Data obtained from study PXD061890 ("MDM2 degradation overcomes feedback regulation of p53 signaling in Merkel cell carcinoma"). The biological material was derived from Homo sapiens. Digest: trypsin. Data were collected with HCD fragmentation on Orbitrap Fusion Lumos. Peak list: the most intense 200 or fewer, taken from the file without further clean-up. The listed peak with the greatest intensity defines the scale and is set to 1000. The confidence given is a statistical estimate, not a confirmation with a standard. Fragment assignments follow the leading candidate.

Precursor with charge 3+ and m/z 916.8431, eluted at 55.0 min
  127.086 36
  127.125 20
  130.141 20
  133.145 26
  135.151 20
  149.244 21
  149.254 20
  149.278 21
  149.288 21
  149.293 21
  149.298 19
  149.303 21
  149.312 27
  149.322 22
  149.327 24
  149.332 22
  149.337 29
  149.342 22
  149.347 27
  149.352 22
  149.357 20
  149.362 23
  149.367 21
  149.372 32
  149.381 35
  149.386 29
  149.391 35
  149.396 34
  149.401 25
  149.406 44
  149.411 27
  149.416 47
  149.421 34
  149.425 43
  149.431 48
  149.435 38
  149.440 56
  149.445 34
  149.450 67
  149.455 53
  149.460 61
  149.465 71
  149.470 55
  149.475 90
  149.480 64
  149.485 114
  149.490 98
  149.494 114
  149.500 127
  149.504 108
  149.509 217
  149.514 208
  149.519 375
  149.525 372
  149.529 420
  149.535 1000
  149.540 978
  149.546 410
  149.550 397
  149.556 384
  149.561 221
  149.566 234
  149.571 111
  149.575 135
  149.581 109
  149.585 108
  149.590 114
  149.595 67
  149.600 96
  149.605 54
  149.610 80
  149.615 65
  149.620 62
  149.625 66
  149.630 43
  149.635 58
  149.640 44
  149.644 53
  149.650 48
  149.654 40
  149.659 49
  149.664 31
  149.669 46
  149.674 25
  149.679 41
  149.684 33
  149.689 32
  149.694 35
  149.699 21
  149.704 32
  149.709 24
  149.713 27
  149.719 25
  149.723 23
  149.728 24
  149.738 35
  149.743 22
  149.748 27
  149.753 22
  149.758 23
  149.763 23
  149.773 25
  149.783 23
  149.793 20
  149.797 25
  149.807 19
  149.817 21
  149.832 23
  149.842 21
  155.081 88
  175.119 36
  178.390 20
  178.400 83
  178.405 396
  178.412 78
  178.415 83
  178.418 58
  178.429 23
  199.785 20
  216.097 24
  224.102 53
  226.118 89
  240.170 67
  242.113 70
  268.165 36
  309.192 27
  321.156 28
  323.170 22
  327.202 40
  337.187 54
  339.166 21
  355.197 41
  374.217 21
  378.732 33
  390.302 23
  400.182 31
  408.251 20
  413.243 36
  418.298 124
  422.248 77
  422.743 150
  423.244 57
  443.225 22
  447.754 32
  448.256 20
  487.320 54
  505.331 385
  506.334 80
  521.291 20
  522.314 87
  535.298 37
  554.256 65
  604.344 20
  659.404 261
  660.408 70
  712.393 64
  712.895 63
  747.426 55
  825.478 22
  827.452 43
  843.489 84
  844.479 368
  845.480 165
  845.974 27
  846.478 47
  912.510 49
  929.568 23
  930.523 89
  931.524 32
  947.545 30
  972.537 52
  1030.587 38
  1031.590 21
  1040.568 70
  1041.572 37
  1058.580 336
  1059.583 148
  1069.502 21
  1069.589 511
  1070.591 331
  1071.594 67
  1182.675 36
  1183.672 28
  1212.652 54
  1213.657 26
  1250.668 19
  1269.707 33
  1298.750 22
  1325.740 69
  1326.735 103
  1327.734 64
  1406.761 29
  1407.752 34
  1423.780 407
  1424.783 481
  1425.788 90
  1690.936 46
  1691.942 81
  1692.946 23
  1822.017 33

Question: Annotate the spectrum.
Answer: 175.119 [y1 +R] | 522.314 [y4 +PLH] | 747.426 [y6 +PQ] | 374.217 [y6++] | 844.479 [y7 +P] | 422.743 [y7++] | 972.537 [y8 +Q] | 1069.589 [y9 +P] | 535.298 [y9++] | 1182.675 [y10 +L] | 1269.707 [y11 +S] | 1326.735 [y12 +G] | 1423.780 [y13 +P] | 712.393 [y13++] | 1690.936 [y16 +PGL] | 418.298 [b1 +[TMTpro]-L] | 505.331 [b2 +S] | 659.404 [b4 +PG] | 843.489 [b6 +PS] | 930.523 [b7 +S] | 1058.580 [b8 +Q] | 1212.652 [b10 +PG] | 1325.740 [b11 +L] | 827.452 [y7-NH3] | 1406.761 [y13-NH3] | 487.320 [b2-H2O] | 825.478 [b6-H2O] | 912.510 [b7-H2O] | 1040.568 [b8-H2O] | 390.302 [a1] | 1030.587 [a8] | 224.102 [internal SPG-H2O] | 242.113 [internal SPG] | 268.165 [internal PGL] | 323.170 [internal PQP] | 339.166 [internal SPGP] | 355.197 [internal LPGS] | 400.182 [internal PSSQ] | 554.256 [internal PGPSSQ] | 127.125 [reporter] | 130.141 [reporter] | 133.145 [reporter] | 135.151 [reporter] | 423.244 [y7++ isotope] | 506.334 [b2 isotope] | 660.408 [b4 isotope] | 712.895 [y13++ isotope] | 845.480 [y7 isotope] | 846.478 [y7 2nd isotope] | 931.524 [b7 isotope] | 1031.590 [a8 isotope] | 1041.572 [b8-H2O isotope] | 1059.583 [b8 isotope] | 1070.591 [y9 isotope] | 1071.594 [y9 2nd isotope] | 1183.672 [y10 isotope] | 1213.657 [b10 isotope] | 1327.734 [y12 isotope] | 1424.783 [y13 isotope] | 1425.788 [y13 2nd isotope] | 1691.942 [y16 isotope] | 1692.946 [y16 2nd isotope]

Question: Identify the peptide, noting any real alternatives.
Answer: [TMTpro]-LSPGPSSQPGLPGSLPQPPQPLHR [99%]

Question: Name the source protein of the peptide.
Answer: Protein capicua homolog (CIC, Q96RK0), residues 300 to 323.

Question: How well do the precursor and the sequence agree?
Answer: With a calculated m/z of 916.8421, the error comes to +1.1 ppm.

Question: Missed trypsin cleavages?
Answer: Count: 0.